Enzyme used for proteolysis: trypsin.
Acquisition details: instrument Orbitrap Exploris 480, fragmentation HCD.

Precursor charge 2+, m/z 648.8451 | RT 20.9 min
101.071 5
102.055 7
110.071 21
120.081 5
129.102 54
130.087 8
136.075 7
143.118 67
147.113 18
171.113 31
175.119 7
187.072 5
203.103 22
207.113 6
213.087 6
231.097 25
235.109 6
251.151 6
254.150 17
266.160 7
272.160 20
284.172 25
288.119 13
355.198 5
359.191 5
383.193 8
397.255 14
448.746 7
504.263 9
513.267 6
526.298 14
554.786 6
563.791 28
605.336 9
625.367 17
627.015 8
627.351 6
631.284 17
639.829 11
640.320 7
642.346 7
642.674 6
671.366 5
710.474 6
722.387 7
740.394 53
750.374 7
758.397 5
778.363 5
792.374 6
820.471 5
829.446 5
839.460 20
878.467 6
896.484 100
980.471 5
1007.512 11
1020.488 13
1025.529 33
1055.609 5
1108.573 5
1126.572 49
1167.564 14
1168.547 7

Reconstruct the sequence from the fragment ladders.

The precursor m/z of 648.8451 at charge 2+ translates to a neutral mass of 1295.676 Da.

y ions, from the C-terminus, starting at water plus a proton (19.018):
y1 147.113: +128.095 = K
y2 284.172: +137.059 = H
y3 397.255: +113.083 = L/I
y4 526.298: +129.043 = E
y5 625.367: +99.069 = V
y6 740.394: +115.027 = D
y7 839.460: +99.066 = V
y8 896.484: +57.024 = G
y9 1025.529: +129.045 = E
y10 1126.572: +101.043 = T
Gap between the last y ion and the whole peptide (MH+): 170.11 = a mass that would fit A + V, or G + L/I

b series, reading in from the N-terminus, initial value a proton (1.007):
b2 171.113: +170.106 = a mass that would fit A + V, or G + L/I
b3 272.160: +101.047 = T

What the steps support is [170.106 Da]TEGVDVELHK; they leave the rest open. Read L as L or I.

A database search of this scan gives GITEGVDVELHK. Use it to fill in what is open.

The gap of 170.106 is GI, calculated 170.106.
Whole peptide: calculated 1295.672 Da, measured 1295.676.

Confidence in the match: 0.99
Labelled peaks: 102.055 = immonium E, 110.071 = immonium H, 129.102 = y1-H2O, 130.087 = y1-NH3, 143.118 = a2, 147.113 = y1, 171.113 = b2, 187.072 = internal EG, 203.103 = internal TE-CO, 213.087 = internal TE-H2O, 231.097 = internal TE, 251.151 = internal LH, 254.150 = b3-H2O, 266.160 = y2-H2O, 272.160 = b3, 284.172 = y2, 288.119 = internal TEG, 383.193 = b4-H2O, 397.255 = y3, 448.746 = y8^2+, 504.263 = y9-H2O^2+, 513.267 = y9^2+, 526.298 = y4, 554.786 = y10-H2O^2+, 563.791 = y10^2+, 625.367 = y5, 722.387 = y6-H2O, 740.394 = y6, 839.460 = y7, 878.467 = y8-H2O, 896.484 = y8, 1007.512 = y9-H2O, 1025.529 = y9, 1108.573 = y10-H2O, 1126.572 = y10